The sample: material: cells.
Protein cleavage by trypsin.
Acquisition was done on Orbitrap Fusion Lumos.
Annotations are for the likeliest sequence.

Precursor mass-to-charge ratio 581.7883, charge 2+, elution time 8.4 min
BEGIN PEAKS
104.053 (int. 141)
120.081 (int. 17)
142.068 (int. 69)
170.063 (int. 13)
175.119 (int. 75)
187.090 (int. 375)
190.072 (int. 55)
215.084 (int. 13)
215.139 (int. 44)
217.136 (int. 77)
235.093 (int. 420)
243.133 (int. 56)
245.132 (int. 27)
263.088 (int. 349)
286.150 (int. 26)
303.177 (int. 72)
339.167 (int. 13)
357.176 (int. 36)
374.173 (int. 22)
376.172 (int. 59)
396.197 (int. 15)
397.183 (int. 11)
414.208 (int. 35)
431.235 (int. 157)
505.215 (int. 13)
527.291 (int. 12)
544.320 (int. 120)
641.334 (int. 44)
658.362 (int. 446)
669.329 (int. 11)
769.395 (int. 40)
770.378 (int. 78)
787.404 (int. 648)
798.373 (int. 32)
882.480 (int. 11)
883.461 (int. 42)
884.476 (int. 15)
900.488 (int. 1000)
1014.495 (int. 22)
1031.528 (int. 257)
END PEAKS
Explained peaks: 175.119 y1 +R | 303.177 y2 +Q | 431.235 y3 +Q | 544.320 y4 +L | 658.362 y5 +N | 787.404 y6 +E | 900.488 y7 +L | 1031.528 y8 +M | 263.088 b2 +MM | 376.172 b3 +L | 505.215 b4 +E | 286.150 y2-NH3 | 414.208 y3-NH3 | 527.291 y4-NH3 | 641.334 y5-NH3 | 769.395 y6-H2O | 770.378 y6-NH3 | 882.480 y7-H2O | 883.461 y7-NH3 | 1014.495 y8-NH3 | 235.093 a2 | 215.139 internal-LE-CO | 217.136 internal-ML-CO | 243.133 internal-LE | 245.132 internal-ML | 339.167 internal-LEN-H2O | 357.176 internal-LEN | 374.173 internal-MLE | 104.053 immonium M
Putative peptide: MMLENLQQR [99%]
Elemental formula: C47H83N15O15S2
Calculated monoisotopic mass: 1161.5634 Da
Backbone bonds with an ion: 8 of 8
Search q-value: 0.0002
Observed mass: 1161.562 Da